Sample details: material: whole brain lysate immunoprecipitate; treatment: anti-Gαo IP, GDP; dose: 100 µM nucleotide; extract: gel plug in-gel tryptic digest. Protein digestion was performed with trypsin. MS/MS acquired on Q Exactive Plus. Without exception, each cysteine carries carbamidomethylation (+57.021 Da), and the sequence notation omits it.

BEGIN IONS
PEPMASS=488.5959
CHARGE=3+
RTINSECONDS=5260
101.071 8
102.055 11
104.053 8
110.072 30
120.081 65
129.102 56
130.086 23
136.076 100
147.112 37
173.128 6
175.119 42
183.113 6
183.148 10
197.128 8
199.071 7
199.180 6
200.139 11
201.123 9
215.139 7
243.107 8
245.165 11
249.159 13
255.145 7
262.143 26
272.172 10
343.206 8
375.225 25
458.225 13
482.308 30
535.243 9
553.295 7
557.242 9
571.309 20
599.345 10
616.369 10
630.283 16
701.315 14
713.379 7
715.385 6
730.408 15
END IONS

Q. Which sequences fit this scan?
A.
  AKEEIYNQLLDK	0.99

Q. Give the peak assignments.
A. 101.07 is imm(Q); 102.06 is imm(E); 129.10 is y1-H2O; 130.09 is y1-NH3; 136.08 is imm(Y); 147.11 is y1; 183.11 is b2-NH3; 200.14 is b2; 243.11 is internal NQ; 262.14 is y2; 375.23 is y3; 458.23 is b4; 535.24 is internal EEIY; 553.30 is b5-H2O; 571.31 is b5; 599.35 is y5-NH3; 616.37 is y5; 713.38 is y6-NH3; 730.41 is y6

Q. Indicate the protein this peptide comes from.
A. Microtubule-actin cross-linking factor 1, isoforms 6/7 (Macf1, Q69ZZ9), residues 2303 to 2314.